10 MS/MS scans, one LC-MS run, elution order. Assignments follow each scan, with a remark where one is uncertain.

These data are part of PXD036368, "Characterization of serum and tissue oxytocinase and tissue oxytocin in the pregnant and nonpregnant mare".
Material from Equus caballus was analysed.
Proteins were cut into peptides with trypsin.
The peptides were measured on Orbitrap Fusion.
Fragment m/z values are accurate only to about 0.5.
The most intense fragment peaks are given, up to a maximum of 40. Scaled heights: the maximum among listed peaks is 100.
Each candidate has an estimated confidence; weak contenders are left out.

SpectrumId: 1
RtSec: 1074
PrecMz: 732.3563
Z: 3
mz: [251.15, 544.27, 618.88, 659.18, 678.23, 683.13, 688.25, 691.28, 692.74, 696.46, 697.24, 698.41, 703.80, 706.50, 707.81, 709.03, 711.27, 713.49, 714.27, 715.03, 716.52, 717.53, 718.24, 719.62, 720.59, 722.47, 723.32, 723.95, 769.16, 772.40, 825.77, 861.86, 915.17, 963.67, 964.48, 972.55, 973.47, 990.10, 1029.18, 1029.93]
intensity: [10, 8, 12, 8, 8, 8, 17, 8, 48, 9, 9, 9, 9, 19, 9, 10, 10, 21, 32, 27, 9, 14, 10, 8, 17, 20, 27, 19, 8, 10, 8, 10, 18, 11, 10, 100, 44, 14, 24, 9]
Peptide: HIDSAYSYNNEKEVGQAIR picked at isotope +1 (fairly high, 90%)
Precursor neutral mass: 2194.047 Da (M+1 peak) | Order taken from the database: S4-K12, E13-V14, G15-R19
What each peak is: 251.15 b2, 544.27 y5, 659.18 a6, 772.40 y7, 825.77 b14^2, 915.17 y16^2, 972.55 y17^2, 1029.18 y18^2

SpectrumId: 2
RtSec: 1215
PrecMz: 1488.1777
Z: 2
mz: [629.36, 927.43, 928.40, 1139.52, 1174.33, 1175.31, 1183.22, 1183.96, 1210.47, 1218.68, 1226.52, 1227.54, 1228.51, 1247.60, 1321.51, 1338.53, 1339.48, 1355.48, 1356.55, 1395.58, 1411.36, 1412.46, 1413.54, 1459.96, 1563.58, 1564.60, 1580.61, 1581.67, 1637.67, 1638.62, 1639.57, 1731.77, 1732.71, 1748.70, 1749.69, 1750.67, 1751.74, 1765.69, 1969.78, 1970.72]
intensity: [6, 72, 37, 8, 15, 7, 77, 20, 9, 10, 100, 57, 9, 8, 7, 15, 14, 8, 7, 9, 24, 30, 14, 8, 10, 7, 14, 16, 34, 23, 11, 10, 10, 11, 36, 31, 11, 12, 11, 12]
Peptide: GPP(+15.99)GASGAP(+15.99)GPQGFQGPAGEP(+15.99)GEP(+15.99)GQTGPAGAR (very low, 35%)
Precursor neutral mass: 2974.341 Da
What each peak is: 629.36 y7, 927.43 y10, 928.40 y10+i, 1183.22 y25^2, 1210.47 b14, 1218.68 y26^2, 1226.52 y13, 1227.54 y13+i, 1321.51 b15-NH3, 1338.53 b15, 1339.48 b15+i, 1355.48 y14, 1356.55 y14+i, 1395.58 b16, 1411.36 y31^2, 1412.46 y15, 1413.54 y15+i, 1459.96 y32^2, 1563.58 b18, 1564.60 b18+i, 1580.61 y17, 1581.67 y17+i, 1637.67 y18, 1638.62 y18+i, 1731.77 b20-H2O, 1748.70 y19-NH3, 1749.69 b20, 1750.67 b20+i, 1765.69 y19, 1969.78 y21, 1970.72 y21+i

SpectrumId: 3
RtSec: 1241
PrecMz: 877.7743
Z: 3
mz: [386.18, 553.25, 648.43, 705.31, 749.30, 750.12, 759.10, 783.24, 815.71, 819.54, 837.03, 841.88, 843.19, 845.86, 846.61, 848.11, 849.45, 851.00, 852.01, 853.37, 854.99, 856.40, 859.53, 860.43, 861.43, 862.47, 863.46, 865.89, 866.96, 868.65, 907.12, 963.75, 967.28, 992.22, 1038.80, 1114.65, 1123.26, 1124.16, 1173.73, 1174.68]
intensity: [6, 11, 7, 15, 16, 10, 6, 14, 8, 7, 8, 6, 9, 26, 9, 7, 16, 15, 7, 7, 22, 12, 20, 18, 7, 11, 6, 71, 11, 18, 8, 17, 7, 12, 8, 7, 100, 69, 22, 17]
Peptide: ANVTPQSSSELRPTTTAALGP(+15.99)GMEAK picked at isotope +1 (medium, 65%); alternatively ANVTPQSSSELRPTTTAALGPGM(+15.99)EAK picked at isotope +1 (very low, 25%)
The fragments leave the site open.
Precursor neutral mass: 2630.301 Da (M+1 peak)
What each peak is under the best match: 386.18 b4, 648.43 y6, 705.31 y7, 749.30 y22^3, 759.10 y15^2, 815.71 y16^2, 862.47 b17-H2O^2, 907.12 b18^2, 963.75 b19^2, 967.28 y19^2, 992.22 b20^2, 1123.26 y22^2, 1173.73 y23^2

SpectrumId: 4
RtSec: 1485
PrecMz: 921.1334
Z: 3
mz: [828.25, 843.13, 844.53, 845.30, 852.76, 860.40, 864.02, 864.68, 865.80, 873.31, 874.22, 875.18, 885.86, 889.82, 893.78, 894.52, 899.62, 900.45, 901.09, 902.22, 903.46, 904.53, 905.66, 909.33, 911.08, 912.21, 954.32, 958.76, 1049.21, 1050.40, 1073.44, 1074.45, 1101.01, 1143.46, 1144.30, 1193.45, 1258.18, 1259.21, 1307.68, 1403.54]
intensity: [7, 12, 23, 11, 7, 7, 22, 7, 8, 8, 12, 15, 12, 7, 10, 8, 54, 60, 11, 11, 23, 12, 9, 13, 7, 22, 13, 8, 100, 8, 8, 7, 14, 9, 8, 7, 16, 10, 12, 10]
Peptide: VALSNM(+15.99)NVIDRKPYPDDENVVEVK picked at isotope +1 (fairly high, 85%)
Precursor neutral mass: 2760.378 Da (M+1 peak) | Order taken from the database: V1-V8, I9-D10, R11-K12, P13-Y14, P15-V21
What each peak is: 828.25 b8-NH3, 844.53 y14^2, 958.76 y16^2, 1073.44 b10, 1143.46 y10, 1193.45 b21^2, 1258.18 b22^2, 1307.68 b23^2, 1403.54 y12

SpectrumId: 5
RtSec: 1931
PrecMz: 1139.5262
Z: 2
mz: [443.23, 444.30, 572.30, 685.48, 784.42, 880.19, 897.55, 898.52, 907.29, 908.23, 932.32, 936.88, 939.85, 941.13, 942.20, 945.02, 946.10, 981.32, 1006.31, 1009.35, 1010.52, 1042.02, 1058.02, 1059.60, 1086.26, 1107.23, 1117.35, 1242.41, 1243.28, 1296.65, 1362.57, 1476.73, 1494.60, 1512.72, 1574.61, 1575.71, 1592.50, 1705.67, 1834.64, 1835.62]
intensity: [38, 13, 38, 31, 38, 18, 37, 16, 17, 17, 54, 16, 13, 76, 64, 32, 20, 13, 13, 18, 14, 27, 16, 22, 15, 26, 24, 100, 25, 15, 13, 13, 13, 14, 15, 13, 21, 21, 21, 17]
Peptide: EM(+15.99)EEETTDDNGILVLEPAQK picked at isotope +1 (fairly high, 90%)
Precursor neutral mass: 2277.038 Da (M+1 peak) | Order taken from the database: E1-T6, T7-D8, D9-I12, P17-K20
What each peak is: 443.23 y4, 444.30 y4+i, 572.30 y5, 685.48 y6, 784.42 y7, 897.55 y8, 898.52 y8+i, 981.32 b8, 1296.65 y12, 1362.57 b12-H2O, 1512.72 y14, 1574.61 b14-H2O, 1575.71 b14-H2O+i, 1592.50 b14, 1705.67 b15, 1834.64 b16, 1835.62 b16+i

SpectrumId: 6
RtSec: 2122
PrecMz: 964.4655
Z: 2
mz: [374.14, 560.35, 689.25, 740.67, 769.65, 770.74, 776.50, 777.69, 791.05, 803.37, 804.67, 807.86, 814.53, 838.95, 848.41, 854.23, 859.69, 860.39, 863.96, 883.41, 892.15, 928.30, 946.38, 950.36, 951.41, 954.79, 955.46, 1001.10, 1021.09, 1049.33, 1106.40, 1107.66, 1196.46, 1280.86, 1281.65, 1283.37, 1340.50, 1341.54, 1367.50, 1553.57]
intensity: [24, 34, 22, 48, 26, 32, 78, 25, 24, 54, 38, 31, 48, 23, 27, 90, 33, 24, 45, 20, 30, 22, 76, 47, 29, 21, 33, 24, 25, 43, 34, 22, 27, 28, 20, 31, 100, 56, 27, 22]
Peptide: SLVSTVGSM(+15.99)VFNEGEAQR picked at isotope +1 (high, 99%)
Precursor neutral mass: 1926.916 Da (M+1 peak) | Order taken from the database: S1-L2, T5-V6, G14-E15, A16-R18
What each peak is: 374.14 y3, 560.35 y5, 689.25 y6, 770.74 y14^2, 803.37 y7, 814.53 y15^2, 860.39 b9-H2O, 863.96 y16^2, 950.36 y8, 951.41 y8+i, 954.79 prec-H2O^2, 1049.33 y9, 1106.40 b11-H2O, 1196.46 y10, 1283.37 y11, 1340.50 y12, 1341.54 y12+i, 1367.50 b13, 1553.57 b15

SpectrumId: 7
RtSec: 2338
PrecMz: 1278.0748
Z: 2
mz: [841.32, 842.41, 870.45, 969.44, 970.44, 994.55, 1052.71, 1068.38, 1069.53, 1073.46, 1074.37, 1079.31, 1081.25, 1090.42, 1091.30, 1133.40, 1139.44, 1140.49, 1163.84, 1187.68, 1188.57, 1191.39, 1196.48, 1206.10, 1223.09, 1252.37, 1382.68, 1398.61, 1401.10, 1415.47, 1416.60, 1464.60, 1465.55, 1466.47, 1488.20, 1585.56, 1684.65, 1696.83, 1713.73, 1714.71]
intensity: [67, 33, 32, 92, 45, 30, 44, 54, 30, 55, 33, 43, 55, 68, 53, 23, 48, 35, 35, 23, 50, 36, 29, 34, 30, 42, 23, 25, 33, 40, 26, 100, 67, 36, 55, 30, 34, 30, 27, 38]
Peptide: NIGDINQDGYPDIAVGAPYDDM(+15.99)GK picked at isotope +1 (medium, 75%); alternatively NIGDINQDGYPDIAVGAP(+15.99)YDDMGK picked at isotope +1 (very low, 15%)
The fragments leave the site open.
Precursor neutral mass: 2554.135 Da (M+1 peak)
What each peak is under the best match: 841.32 y7, 842.41 y7+i, 870.45 b8, 969.44 y9, 970.44 y9+i, 1068.38 y10, 1069.53 y10+i, 1090.42 b10, 1091.30 b10+i, 1139.44 y11, 1140.49 y11+i, 1252.37 y12, 1398.61 b13-NH3, 1415.47 b13, 1416.60 b13+i, 1464.60 y14, 1465.55 y14+i, 1585.56 b15, 1684.65 y16, 1713.73 b17

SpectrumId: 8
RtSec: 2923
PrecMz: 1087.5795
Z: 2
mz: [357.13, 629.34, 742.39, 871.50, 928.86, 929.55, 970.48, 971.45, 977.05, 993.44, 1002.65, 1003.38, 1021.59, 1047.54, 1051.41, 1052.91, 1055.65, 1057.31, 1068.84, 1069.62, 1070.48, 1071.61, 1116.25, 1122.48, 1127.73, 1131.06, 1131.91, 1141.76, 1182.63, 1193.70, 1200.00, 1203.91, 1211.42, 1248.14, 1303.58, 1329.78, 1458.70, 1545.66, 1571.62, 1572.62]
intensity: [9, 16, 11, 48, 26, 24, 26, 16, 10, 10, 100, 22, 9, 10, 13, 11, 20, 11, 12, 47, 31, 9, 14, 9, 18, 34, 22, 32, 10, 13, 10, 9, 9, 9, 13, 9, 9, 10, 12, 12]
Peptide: AVFN(+0.98)GLNQM(+15.99)IVVELGTNPLK (low, 60%); alternatively AVFNGLNQ(+0.98)M(+15.99)IVVELGTNPLK (very low, 25%); alternatively AVFNGLN(+0.98)QM(+15.99)IVVELGTNPLK (very low, 10%)
The fragments leave the site open.
Precursor neutral mass: 2173.144 Da
What each peak is under the best match: 357.13 y3, 629.34 y6, 742.39 y7, 871.50 y8, 928.86 y17^2, 970.48 y9, 971.45 y9+i, 993.44 y18-H2O^2, 1002.65 y18^2, 1069.62 y10, 1070.48 y10+i, 1182.63 y11, 1303.58 b12, 1329.78 y12, 1545.66 b14

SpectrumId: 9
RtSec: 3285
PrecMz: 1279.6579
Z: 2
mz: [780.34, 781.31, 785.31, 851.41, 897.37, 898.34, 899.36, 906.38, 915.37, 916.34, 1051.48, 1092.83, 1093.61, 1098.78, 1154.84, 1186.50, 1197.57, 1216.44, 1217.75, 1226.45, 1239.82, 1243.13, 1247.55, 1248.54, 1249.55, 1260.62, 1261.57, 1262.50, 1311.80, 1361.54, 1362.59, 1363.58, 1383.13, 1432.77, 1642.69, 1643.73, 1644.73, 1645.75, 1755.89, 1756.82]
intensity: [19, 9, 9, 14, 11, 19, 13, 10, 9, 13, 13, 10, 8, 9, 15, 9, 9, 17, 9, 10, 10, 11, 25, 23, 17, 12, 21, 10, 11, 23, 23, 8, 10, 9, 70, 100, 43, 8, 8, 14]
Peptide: TFEYNFLPLANPVSLAGGPSFTSK picked at isotope +1 (medium, 70%); alternatively TFEYN(+0.98)FLPLANPVSLAGGPSFTSK (very low, 15%)
The extra dalton could be deamidation or an isotope peak.
Precursor neutral mass: 2557.301 Da (M+1 peak)
What each peak is under the best match: 780.34 y8, 781.31 y8+i, 785.31 b6-NH3, 851.41 y9, 897.37 b7-H2O, 898.34 b7-NH3, 899.36 b7-NH3+i, 915.37 b7, 1051.48 y11, 1247.55 y13, 1248.54 y13+i, 1361.54 y14, 1362.59 y14+i, 1432.77 y15, 1642.69 y17, 1755.89 y18

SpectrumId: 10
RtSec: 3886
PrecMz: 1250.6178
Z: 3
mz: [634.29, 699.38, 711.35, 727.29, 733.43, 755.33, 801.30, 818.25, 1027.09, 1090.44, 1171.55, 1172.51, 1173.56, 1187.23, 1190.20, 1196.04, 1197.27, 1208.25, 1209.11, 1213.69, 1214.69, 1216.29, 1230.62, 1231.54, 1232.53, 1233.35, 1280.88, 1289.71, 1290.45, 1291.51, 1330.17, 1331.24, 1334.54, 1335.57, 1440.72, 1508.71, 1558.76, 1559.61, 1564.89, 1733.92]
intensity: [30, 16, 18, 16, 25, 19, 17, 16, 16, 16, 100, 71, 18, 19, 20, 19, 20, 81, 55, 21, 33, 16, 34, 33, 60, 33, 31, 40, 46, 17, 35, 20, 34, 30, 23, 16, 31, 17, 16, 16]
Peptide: LGLPGLATFGYSLSGQM(+15.99)DVDDNFYPDLLVGSLSDR picked at isotope +1 (very low, 30%); alternatively LGLPGLATFGYSLSGQM(+15.99)DVDDN(+0.98)FYPDLLVGSLSDR (very low, 15%); alternatively LGLP(+15.99)GLATFGYSLSGQMDVDDNFYPDLLVGSLSDR picked at isotope +1 (very low, 5%); alternatively LGLPGLATFGYSLSGQ(+0.98)M(+15.99)DVDDNFYPDLLVGSLSDR (very low, 5%)
Precursor neutral mass: 3748.832 Da (M+1 peak)
What each peak is under the best match: 634.29 y6, 733.43 y7, 1090.44 b11, 1171.55 y11, 1172.51 y11+i, 1208.25 b23^2, 1289.71 b24^2, 1290.45 b13, 1291.51 b13+i, 1330.17 y24^2, 1334.54 y12, 1335.57 y12+i, 1508.71 b28^2